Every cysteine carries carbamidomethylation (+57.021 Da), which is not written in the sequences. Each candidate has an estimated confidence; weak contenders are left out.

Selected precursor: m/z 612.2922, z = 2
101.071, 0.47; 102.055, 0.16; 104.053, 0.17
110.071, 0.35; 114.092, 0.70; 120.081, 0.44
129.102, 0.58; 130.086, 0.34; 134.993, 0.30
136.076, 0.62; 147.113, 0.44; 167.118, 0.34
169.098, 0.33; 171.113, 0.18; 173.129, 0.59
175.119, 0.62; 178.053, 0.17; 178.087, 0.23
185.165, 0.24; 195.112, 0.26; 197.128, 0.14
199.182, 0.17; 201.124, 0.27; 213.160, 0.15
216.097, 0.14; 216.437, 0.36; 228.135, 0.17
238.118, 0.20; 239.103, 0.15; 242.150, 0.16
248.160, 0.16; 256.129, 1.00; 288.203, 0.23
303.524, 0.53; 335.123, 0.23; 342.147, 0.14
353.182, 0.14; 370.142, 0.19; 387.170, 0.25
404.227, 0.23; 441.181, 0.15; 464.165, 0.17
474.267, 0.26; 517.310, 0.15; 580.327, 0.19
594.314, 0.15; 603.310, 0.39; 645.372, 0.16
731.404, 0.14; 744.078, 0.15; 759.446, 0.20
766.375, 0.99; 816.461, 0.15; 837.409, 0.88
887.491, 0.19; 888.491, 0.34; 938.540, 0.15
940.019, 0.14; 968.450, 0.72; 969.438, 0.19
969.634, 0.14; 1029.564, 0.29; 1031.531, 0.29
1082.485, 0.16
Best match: (ac)-VNMAYEAIDR - 0.70
Identified fragments: 102.055 [imm E] | 104.053 [imm M] | 114.092 [a1] | 136.076 [imm Y] | 175.119 [y1] | 228.135 [a2] | 238.118 [b2-H2O] | 239.103 [b2-NH3] | 256.129 [b2] | 370.142 [b3-NH3] | 387.170 [b3] | 441.181 [b4-NH3] | 474.267 [y4] | 603.310 [y5] | 766.375 [y6] | 837.409 [y7] | 968.450 [y8] | 1082.485 [y9]

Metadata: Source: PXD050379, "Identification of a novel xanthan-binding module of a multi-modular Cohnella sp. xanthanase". Taxon: Cohnella sp. Protein cleavage by trypsin. Fragmentation by HCD; spectra measured on Q Exactive HF.